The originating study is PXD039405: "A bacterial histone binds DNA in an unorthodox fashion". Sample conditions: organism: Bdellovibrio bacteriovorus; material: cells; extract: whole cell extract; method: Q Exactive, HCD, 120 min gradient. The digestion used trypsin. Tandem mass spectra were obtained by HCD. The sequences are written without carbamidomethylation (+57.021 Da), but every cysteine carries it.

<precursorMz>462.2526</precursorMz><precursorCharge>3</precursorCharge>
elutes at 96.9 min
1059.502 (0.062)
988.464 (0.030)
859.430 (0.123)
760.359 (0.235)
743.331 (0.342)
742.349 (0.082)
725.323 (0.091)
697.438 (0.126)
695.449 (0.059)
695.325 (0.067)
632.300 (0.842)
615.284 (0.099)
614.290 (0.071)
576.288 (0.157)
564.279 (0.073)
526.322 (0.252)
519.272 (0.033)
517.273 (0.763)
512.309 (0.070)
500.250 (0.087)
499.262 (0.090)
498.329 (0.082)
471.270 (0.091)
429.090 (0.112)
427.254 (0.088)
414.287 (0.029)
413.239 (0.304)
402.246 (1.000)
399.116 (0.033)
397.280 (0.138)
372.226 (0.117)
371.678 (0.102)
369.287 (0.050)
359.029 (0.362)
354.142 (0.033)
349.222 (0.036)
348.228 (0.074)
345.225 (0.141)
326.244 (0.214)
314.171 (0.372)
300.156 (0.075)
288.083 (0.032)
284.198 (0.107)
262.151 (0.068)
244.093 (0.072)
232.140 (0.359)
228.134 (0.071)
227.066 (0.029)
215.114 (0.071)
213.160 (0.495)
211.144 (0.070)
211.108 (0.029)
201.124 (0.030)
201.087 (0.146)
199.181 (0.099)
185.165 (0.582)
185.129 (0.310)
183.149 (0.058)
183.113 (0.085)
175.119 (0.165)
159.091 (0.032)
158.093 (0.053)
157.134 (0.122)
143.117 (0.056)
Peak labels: {"175.12": "y1 +R", "232.14": "y2 +G", "345.23": "y3 +I", "402.25": "y4 +G", "517.27": "y5 +N[Deamidated]", "632.30": "y6 +D", "760.36": "y7 +Q", "859.43": "y8 +V", "988.46": "y9 +E", "1059.50": "y10 +A", "213.16": "b2 +IV", "326.24": "b3 +L", "397.28": "b4 +A", "526.32": "b5 +E", "158.09": "y1-NH3", "215.11": "y2-NH3", "500.25": "y5-NH3", "614.29": "y6-H2O", "742.35": "y7-H2O", "743.33": "y7-NH3", "371.68": "y7-H2O²⁺", "185.17": "a2", "369.29": "a4", "498.33": "a5", "157.13": "LA-CO internal", "185.13": "LA internal", "201.09": "AE internal", "228.13": "VQ internal", "244.09": "QD internal", "284.20": "VLA internal", "288.08": "DN[Deamidated]G internal", "300.16": "AEV internal", "314.17": "LAE internal", "413.24": "VLAE internal"}
Peptide call: IVLAEVQDN[Deamidated]GIGR, high, 99%
Mods: deamidation on N9 | Calculated monoisotopic mass: 1383.7358 Da | Cleavages seen: 11 of 12 | Precursor neutral mass: 1383.736 Da | Residues whose order the peaks leave open: I1-V2